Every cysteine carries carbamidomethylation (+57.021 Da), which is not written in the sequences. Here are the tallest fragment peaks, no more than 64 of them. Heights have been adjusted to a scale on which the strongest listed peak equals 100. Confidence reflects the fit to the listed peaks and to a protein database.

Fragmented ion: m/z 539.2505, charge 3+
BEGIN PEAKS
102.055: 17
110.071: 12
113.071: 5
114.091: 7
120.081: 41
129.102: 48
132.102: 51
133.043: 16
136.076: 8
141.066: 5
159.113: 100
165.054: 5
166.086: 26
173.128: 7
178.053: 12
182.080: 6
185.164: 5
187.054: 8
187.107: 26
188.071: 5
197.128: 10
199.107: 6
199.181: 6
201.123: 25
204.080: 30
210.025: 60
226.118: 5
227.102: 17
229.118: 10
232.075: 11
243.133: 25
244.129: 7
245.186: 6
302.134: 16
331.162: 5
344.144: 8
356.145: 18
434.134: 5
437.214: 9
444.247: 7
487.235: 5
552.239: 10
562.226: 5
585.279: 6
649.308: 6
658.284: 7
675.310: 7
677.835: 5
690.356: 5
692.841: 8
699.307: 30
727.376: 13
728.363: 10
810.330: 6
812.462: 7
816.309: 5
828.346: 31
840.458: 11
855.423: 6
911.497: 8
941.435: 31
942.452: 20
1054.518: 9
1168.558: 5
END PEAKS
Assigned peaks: 166.09 y1, 437.21 y3, 552.24 y4, 699.31 y5, 828.35 y6, 941.44 y7, 1054.52 y8, 692.84 y11 2+, 728.36 y12 2+, 232.08 b2, 434.13 b4, 562.23 b5, 675.31 b6, 810.33 y6-H2O, 658.28 b6-NH3, 133.04 a1, 204.08 a2, 331.16 internal SDK, 444.25 internal SDKI, 102.06 immonium E, 120.08 immonium F
Top candidate: CASDKILEFDRDF
Confidence: 99%
Other possibilities: none
Theoretical neutral mass: 1614.7348 Da | Error: -3.2 ppm | Matched intensity: 34% | Cleavages seen: 10 of 12 | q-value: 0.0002 | Source protein: Unconventional myosin-Id (MYO1D, O94832) | Location: 491-503 | Protein's organism: Homo sapiens | Neutral mass: 1614.730 Da | Stretches of unproven order: S3-D4, R11-D12

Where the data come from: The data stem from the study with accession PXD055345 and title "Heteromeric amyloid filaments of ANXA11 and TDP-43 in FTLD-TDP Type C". Source organism: Homo sapiens. Conditions of this sample: material: prefrontal cortex, sarkosyl-insoluble filament extract; clinical group: FTLD-TDP type C; extract: sarkosyl-insoluble, chymotrypsin digest; fraction: 2. Protein cleavage by chymotrypsin. The spectra come from Q Exactive Plus, and fragmentation was by HCD.